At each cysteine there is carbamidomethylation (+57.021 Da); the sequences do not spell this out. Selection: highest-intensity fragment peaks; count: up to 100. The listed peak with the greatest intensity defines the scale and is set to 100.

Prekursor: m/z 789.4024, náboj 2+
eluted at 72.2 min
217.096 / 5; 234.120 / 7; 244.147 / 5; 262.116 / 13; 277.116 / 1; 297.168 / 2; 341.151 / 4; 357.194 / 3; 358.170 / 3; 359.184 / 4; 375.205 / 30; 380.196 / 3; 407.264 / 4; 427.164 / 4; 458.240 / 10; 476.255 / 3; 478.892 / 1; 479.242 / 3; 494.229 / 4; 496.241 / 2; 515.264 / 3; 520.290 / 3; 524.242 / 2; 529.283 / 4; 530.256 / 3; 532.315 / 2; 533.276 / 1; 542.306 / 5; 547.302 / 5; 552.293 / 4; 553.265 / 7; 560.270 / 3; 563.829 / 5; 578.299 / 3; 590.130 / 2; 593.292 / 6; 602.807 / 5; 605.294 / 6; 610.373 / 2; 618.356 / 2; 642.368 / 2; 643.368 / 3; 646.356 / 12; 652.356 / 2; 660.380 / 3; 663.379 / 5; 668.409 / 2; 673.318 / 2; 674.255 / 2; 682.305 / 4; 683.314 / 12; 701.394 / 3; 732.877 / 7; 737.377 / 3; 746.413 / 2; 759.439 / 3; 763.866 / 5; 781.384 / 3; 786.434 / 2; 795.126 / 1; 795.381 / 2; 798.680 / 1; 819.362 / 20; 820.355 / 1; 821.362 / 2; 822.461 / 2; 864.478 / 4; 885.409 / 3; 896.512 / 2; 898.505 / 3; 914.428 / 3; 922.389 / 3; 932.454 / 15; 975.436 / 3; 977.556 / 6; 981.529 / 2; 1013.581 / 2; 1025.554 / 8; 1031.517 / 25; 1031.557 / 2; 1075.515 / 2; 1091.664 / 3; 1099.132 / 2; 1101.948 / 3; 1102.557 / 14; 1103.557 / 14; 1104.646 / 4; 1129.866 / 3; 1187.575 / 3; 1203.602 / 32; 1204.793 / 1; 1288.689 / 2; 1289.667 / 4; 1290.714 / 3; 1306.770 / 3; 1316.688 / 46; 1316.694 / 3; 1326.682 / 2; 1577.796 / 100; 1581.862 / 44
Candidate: NFITAVIHEGSFDK (99%)
PTMs: none | Formula: C72H108N18O22 | Calculated monoisotopic mass: 1576.7886 Da | Error: +1.1 ppm | Share of listed intensity explained: 59% | Backbone bonds with an ion: 10 of 13 | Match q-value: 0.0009 | Observed mass: 1576.790 Da | Cleavage: one end was not made by the enzyme
Fragment ions:
ion	m/z
a2	234.12
b2	262.12
b3-H2O	357.19
b3-NH3	358.17
b3	375.21
int. IHE	380.20
b4-H2O	458.24
b4	476.26
y4	496.24
b5-H2O	529.28
b5-NH3	530.26
b10-NH3²⁺	533.28
y5	553.27
y11-H2O²⁺	593.29
b6	646.36
y6	682.31
b7	759.44
y7	819.36
b8	896.51
y8-H2O	914.43
y8	932.45
b9	1025.55
y9	1031.52
y10	1102.56
y10 iso1	1103.56
y11	1203.60
b12	1316.69
precursor	1577.80

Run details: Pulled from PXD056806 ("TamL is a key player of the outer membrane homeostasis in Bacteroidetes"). Origin (species): Flavobacterium johnsoniae. Protease for the digest: trypsin. Recorded on timsTOF Pro.